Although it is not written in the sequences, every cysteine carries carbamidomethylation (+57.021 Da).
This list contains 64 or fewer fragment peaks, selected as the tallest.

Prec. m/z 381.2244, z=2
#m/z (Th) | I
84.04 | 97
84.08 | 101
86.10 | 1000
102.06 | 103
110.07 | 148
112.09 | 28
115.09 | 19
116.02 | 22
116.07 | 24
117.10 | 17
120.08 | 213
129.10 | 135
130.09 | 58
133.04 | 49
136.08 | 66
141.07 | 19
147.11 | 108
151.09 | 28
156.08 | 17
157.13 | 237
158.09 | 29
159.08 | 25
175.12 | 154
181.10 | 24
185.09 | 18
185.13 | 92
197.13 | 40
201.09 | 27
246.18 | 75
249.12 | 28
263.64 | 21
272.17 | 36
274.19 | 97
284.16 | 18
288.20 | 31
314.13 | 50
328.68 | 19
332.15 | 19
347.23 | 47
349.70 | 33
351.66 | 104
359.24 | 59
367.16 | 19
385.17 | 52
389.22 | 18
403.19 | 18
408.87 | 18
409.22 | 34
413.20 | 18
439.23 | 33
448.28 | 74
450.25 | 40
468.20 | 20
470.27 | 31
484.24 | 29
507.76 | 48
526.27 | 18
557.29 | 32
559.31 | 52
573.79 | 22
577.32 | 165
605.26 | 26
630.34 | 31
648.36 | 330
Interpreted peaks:
147.11	y1
246.18	y2
347.23	y3
448.28	y4
577.32	y5
648.36	y6
185.13	b2
129.10	y1-H2O
130.09	y1-NH3
559.31	y5-H2O
630.34	y6-H2O
157.13	a2
201.09	int(AE)
314.13	int(ETT-H2O)
332.15	int(ETT)
403.19	int(AETT)
84.04	E-H2O immonium
84.08	K-NH3 immonium
86.10	L/I immonium
102.06	E immonium
Call: LAETTVK
Certainty: firm, 99%
Monoisotopic mass: 760.4331 Da
Precursor mass error: +1.5 ppm
Matched intensity: 60%
Bond coverage: 6 of 6
Source protein: Dolichyl-diphosphooligosaccharide--protein glycosyltransferase subunit 1 (A0A8R1WP08)
Position in protein: 97-103
Species: Bombyx mori
Measured neutral mass: 760.434 Da
Stretches of unproven order: none

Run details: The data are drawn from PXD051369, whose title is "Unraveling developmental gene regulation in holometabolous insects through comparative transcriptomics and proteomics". This one is from Bombyx mori. Sample conditions: material: whole animal; time: pupa, day 3 post-pupation; stage: pupa. Proteins were subjected to digestion with trypsin. Spectra were recorded on Orbitrap Exploris 480 using HCD fragmentation.